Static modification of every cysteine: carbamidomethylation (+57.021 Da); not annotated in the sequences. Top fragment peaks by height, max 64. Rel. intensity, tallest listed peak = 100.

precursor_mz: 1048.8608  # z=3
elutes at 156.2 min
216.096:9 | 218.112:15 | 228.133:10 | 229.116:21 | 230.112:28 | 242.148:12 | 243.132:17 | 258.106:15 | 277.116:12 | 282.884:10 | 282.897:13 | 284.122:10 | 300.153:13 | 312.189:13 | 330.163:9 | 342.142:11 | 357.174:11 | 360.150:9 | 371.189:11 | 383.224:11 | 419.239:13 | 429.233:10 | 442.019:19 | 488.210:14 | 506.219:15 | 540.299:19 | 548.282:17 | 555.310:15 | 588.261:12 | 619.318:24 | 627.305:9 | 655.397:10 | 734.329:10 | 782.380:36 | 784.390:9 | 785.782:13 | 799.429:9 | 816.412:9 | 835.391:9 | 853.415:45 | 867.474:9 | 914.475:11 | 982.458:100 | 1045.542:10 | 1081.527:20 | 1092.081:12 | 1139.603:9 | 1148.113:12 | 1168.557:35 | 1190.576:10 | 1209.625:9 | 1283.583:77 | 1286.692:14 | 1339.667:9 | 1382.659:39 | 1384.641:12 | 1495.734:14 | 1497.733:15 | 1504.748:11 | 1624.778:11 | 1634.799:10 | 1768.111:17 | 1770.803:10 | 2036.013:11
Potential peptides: {"QTFEVETFKPLTVEIVDSVEAYAEMLR": "99%"}
Calculated mass: 3143.5737 Da | Explained intensity: 50% | Bond coverage: 14 of 26 | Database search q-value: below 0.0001 | Residues whose order the peaks leave open: Q1-T2, F3-E4, V5-E6, T7-V13, V19-E20, M25-R27
Annotation:
216.096:9 (?) | 218.112:15 (?) | 228.133:10 (?) | 229.116:21 (internal-EV) | 230.112:28 (b2) | 242.148:12 (?) | 243.132:17 (internal-EI) | 258.106:15 (?) | 277.116:12 (internal-FE) | 282.884:10 (?) | 282.897:13 (?) | 284.122:10 (?) | 300.153:13 (internal-VEA) | 312.189:13 (internal-PLT) | 330.163:9 (internal-VET) | 342.142:11 (?) | 357.174:11 (?) | 360.150:9 (b3-17) | 371.189:11 (?) | 383.224:11 (?) | 419.239:13 (y3) | 429.233:10 (?) | 442.019:19 (?) | 488.210:14 (b4-18) | 506.219:15 (b4) | 540.299:19 (internal-PLTVE) | 548.282:17 (y4) | 555.310:15 (?) | 588.261:12 (b5-17) | 619.318:24 (y5) | 627.305:9 (?) | 655.397:10 (?) | 734.329:10 (b6) | 782.380:36 (y6) | 784.390:9 (?) | 785.782:13 (?) | 799.429:9 (?) | 816.412:9 (b14-18^2) | 835.391:9 (?) | 853.415:45 (y7) | 867.474:9 (?) | 914.475:11 (?) | 982.458:100 (?) | 1045.542:10 (?) | 1081.527:20 (y9) | 1092.081:12 (?) | 1139.603:9 (?) | 1148.113:12 (?) | 1168.557:35 (y10) | 1190.576:10 (?) | 1209.625:9 (?) | 1283.583:77 (y11) | 1286.692:14 (?) | 1339.667:9 (?) | 1382.659:39 (y12) | 1384.641:12 (?) | 1495.734:14 (y13) | 1497.733:15 (?) | 1504.748:11 (?) | 1624.778:11 (y14) | 1634.799:10 (?) | 1768.111:17 (?) | 1770.803:10 (?) | 2036.013:11 (?)

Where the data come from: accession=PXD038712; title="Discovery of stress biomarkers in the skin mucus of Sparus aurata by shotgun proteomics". The sample is from Sparus aurata. The sample: material: skin mucus; treatment: hypoxia. The enzyme used for digestion was trypsin. Instrument: Q Exactive.